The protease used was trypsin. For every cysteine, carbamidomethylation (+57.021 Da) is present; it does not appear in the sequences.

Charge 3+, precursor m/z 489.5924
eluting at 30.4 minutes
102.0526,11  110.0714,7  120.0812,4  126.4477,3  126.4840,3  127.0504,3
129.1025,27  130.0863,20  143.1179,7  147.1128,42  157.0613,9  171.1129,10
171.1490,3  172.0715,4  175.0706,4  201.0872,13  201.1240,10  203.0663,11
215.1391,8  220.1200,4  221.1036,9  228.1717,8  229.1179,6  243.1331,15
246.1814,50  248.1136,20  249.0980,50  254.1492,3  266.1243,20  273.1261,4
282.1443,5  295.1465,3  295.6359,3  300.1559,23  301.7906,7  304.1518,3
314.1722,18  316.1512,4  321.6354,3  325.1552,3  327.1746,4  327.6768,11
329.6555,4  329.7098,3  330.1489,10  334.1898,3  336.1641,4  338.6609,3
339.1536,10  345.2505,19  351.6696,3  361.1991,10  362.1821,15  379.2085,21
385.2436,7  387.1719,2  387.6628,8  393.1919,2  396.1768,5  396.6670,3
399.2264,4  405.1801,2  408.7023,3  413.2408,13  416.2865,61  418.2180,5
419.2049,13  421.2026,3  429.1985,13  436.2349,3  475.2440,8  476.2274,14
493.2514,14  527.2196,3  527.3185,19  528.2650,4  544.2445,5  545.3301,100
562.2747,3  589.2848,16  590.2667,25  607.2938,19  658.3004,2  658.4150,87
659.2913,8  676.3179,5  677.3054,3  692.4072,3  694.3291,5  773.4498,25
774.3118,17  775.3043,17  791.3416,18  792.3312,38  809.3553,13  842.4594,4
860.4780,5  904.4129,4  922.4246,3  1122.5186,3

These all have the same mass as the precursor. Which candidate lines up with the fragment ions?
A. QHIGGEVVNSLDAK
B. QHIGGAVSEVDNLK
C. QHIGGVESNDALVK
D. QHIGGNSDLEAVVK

QHIGGNSDLEAVVK, listed as D.

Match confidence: high, 99%
Peak annotations:
| m/z | ion |
|---|---|
| 110.07 | imm H |
| 129.10 | y1-H2O |
| 130.09 | y1-NH3 |
| 143.12 | internal IG-CO |
| 147.11 | y1 |
| 171.11 | internal IG |
| 172.07 | internal GN |
| 175.07 | internal SD-CO |
| 201.09 | internal EA |
| 201.12 | internal DL-CO |
| 203.07 | internal SD |
| 215.14 | internal LE-CO |
| 228.17 | y2-H2O |
| 229.12 | internal DL |
| 243.13 | internal LE |
| 246.18 | y2 |
| 248.11 | b2-H2O |
| 249.10 | b2-NH3 |
| 266.12 | b2 |
| 282.14 | internal EAV-H2O |
| 295.15 | b6-H2O++ |
| 295.64 | b6-NH3++ |
| 300.16 | internal EAV |
| 304.15 | b6++ |
| 314.17 | internal LEA |
| 316.15 | internal SDL |
| 329.71 | y6++ |
| 338.66 | b7-H2O++ |
| 339.15 | b7-NH3++ |
| 345.25 | y3 |
| 361.20 | b3-H2O |
| 362.18 | b3-NH3 |
| 379.21 | b3 |
| 396.18 | b8-H2O++ |
| 396.67 | b8-NH3++ |
| 399.23 | internal EAVV |
| 405.18 | b8++ |
| 413.24 | internal LEAV |
| 416.29 | y4 |
| 418.22 | b4-H2O |
| 419.20 | b4-NH3 |
| 429.20 | internal DLEA |
| 436.23 | b4 |
| 475.24 | b5-H2O |
| 476.23 | b5-NH3 |
| 493.25 | b5 |
| 527.32 | y5-H2O |
| 545.33 | y5 |
| 589.28 | b6-H2O |
| 590.27 | b6-NH3 |
| 607.29 | b6 |
| 658.42 | y6 |
| 676.32 | b7-H2O |
| 677.31 | b7-NH3 |
| 694.33 | b7 |
| 773.45 | y7 |
| 791.34 | b8-H2O |
| 792.33 | b8-NH3 |
| 809.36 | b8 |
| 842.46 | y8-H2O |
| 860.48 | y8 |
| 1122.52 | b11 |